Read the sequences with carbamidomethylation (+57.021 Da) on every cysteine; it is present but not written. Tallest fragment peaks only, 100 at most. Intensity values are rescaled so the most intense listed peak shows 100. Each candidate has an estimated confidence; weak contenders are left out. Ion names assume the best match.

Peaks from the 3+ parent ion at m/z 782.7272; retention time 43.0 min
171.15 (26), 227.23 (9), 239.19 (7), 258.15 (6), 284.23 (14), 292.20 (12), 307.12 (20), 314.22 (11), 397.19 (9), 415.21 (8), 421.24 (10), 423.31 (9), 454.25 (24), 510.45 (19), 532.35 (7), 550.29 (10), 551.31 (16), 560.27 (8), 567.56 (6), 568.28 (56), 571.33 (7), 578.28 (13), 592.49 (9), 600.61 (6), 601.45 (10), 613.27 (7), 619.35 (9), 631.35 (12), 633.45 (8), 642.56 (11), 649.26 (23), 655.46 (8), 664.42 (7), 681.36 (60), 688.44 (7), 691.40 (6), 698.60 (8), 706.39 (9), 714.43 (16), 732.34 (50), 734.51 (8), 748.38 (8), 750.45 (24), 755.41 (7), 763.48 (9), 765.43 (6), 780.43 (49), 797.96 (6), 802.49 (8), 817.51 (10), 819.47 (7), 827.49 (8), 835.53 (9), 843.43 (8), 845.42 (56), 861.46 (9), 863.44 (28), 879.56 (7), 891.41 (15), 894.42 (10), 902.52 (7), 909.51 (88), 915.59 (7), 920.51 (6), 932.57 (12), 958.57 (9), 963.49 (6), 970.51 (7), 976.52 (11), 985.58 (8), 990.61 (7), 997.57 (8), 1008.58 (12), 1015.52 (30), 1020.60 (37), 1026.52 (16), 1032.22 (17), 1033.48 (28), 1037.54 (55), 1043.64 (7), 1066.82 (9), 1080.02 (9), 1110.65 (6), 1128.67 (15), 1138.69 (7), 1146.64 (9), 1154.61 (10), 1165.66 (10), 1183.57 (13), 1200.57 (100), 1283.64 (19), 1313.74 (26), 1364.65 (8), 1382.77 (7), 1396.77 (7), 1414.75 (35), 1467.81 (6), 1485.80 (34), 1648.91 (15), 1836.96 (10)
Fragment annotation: b2 at 171.15 | b3 at 284.23 | y2 at 307.12 | y3 at 454.25 | y4-H2O at 550.29 | y4-NH3 at 551.31 | y4 at 568.28 | b12++ at 655.46 | y5-NH3 at 664.42 | y5 at 681.36 | y12-H2O++ at 734.51 | y6-NH3 at 763.48 | y6 at 780.43 | b8-H2O at 843.43 | b8 at 861.46 | y7-H2O at 891.41 | y7 at 909.51 | b9 at 932.57 | b10-H2O at 1015.52 | b18++ at 1020.60 | y17++ at 1032.22 | b10 at 1033.48 | y8 at 1037.54 | b11-H2O at 1128.67 | b11 at 1146.64 | y9-NH3 at 1183.57 | y9 at 1200.57 | y10 at 1313.74 | y11-H2O at 1396.77 | y11 at 1414.75 | y12-H2O at 1467.81 | y12 at 1485.80 | y13 at 1648.91 | y15 at 1836.96
Top hit: AVIPESTYATIYQEVINFCK
Assignment confidence: almost certain, 99%
Precursor error: -0.7 ppm; Share of listed intensity explained: 55%; Backbone bonds with an ion: 15 of 19; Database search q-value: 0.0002; Observed mass: 2345.160 Da

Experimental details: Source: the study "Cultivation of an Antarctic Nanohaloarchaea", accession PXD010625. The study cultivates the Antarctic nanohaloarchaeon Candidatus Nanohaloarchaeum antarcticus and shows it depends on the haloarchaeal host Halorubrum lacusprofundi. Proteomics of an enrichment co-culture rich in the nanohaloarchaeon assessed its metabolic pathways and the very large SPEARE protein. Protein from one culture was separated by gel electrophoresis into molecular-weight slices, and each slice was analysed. Sample details: run type: fraction series; organism: Candidatus Nanohaloarchaeum antarcticus with Halorubrum lacusprofundi (enrichment co-culture); material: cells (whole cell protein extract); extract: SDS-PAGE gel slice, in-gel trypsin digest; fraction: gel slice 52-95 kDa. The peptides result from digestion with trypsin. The spectra were recorded on Orbitrap Fusion Lumos. Fragment tolerance: 0.5 m/z.